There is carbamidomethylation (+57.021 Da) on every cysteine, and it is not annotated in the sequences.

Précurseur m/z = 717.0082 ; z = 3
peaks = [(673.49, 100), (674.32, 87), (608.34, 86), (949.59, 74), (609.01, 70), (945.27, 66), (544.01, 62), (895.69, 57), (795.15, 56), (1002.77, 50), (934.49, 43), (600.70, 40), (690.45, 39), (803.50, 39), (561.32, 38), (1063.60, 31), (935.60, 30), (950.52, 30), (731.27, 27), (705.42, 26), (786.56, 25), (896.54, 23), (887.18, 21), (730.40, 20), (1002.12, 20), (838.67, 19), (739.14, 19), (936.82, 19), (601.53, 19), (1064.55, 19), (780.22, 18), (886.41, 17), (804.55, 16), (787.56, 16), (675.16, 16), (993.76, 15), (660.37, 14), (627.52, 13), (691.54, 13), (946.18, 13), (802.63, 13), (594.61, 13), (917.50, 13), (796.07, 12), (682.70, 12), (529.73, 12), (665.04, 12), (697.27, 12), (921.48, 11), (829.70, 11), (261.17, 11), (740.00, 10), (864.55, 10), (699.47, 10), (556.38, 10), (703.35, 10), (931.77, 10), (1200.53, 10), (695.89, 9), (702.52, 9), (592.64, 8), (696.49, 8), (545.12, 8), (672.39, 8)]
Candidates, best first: {"TREGNDLYHEMIESNVNK": "99%"}
Elemental formula: C89H141N27O33S; Theoretical neutral mass: 2147.9906 Da; Mass error: +5.7 ppm; Intensity explained: 53%; Cleavages seen: 12 of 17; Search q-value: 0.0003; Precursor neutral mass: 2148.003 Da; Stretches of unproven order: T1-D6
Matched peaks: b(10)++ (608.34), b(8) (949.59), b(16)++ (945.27), b(9)++ (544.01), b(15)++ (895.69), b(13)++ (795.15), y(8) (934.49), y(10)++ (600.70), y(6) (690.45), y(7) (803.50), y(5) (561.32), y(9) (1063.60), y(8) isotope (935.60), b(8) isotope (950.52), b(17)++ (1002.12), b(14)++ (838.67), y(12)++ (739.14), y(9) isotope (1064.55), y(7) isotope (804.55), y(6) isotope (691.54), y(8)-NH3 (917.50), y(11)++ (682.70), b(11)-H2O++ (665.04), b(14)-H2O++ (829.70), y(2) (261.17), y(10) (1200.53), y(6)-H2O (672.39)

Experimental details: The sample: material: root nodule bacteroids. Peptides were generated by digestion with trypsin. Spectra were acquired by CID fragmentation; the instrument was LTQ Orbitrap. The fragment scans are low resolution (about ±0.5 m/z).